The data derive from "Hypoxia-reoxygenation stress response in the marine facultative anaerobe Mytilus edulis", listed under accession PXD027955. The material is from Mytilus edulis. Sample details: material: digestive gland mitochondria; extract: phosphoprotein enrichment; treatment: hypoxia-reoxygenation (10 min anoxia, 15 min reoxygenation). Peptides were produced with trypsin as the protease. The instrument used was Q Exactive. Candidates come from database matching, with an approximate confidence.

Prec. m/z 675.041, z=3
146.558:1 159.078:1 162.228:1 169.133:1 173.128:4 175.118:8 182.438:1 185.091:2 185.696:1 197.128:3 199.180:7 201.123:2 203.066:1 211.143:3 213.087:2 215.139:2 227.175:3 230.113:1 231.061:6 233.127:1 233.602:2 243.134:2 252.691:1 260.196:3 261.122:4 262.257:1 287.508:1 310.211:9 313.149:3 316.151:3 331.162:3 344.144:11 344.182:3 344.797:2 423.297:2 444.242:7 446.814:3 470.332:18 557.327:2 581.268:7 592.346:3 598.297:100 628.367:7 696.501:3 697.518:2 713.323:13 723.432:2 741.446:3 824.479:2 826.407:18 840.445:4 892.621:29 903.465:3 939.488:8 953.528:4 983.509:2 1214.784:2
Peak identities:
175.118 y1+ +R
598.297 y4+ +PYY
713.323 y5+ +D
826.407 y6+ +L
939.488 y7+ +L
331.162 b3+ +TTQ
444.242 b4+ +I
557.327 b5+ +I
628.367 b6+ +A
741.446 b7+ +L
581.268 y4-NH3+
185.091 b2-H2O+
313.149 b3-H2O+
723.432 b7-H2O+
824.479 b8-H2O+
953.528 b9-H2O+
197.128 LT-H2O internal
199.180 II-CO internal
213.087 DP internal
215.139 LT internal
227.175 II internal
230.113 TQ internal
233.127 PY-CO internal
243.134 EL internal
261.122 PY internal
344.182 LTE internal
Suggested sequence: TTQIIALTELLLDPYYR - very high, 99%
Molecular formula: C94H151N21O28
Monoisotopic mass: 2022.1037 Da
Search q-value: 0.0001
Source protein: MTMR3_4 (MEDL_44462, A0A8S3TDW6)
Protein's organism: Mytilus edulis
Neutral mass: 2022.101 Da
Residues whose order the peaks leave open: T1-Q3, T8-L10, P14-Y16